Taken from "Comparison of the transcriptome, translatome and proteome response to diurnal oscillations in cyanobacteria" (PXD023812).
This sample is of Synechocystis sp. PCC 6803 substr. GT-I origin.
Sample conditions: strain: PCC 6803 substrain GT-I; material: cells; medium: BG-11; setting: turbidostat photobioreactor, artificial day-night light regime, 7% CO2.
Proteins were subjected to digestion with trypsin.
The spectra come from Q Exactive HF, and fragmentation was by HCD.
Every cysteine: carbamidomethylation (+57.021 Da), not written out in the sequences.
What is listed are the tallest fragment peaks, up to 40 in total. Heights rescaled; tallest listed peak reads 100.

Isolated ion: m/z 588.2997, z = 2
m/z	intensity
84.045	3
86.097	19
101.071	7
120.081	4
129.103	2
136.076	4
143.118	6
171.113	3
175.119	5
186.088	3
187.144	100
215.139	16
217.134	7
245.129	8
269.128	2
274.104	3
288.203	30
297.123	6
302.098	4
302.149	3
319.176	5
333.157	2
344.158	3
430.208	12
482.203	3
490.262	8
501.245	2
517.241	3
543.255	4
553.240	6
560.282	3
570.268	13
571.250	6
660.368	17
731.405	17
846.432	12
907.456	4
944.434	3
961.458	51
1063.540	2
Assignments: y1+ = 175.119, y2+ = 288.203, y4+ = 490.262, y6+ = 660.368, y7+ = 731.405, y8+ = 846.432, y9+ = 961.458, b2+ = 215.139, y9-NH3+ = 944.434, a2+ = 187.144, internal GI-CO = 143.118, internal GI = 171.113, internal N(deam)N(deam)A = 302.098, immonium L/I = 86.097
Sequence: TLN(deam)N(deam)AGISDIR
Probability: 99%
Other possibilities: none in contention
PTMs: deamidation on N3 and deamidation on N4 | Chemical formula: C48H82N14O20 | Calculated monoisotopic mass: 1174.5830 Da | Precursor error: +1.6 ppm | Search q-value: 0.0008 | Protein: Small ribosomal subunit protein uS3 (rpsC, P73314) | Taxon: Synechocystis sp. | Measured neutral mass: 1174.585 Da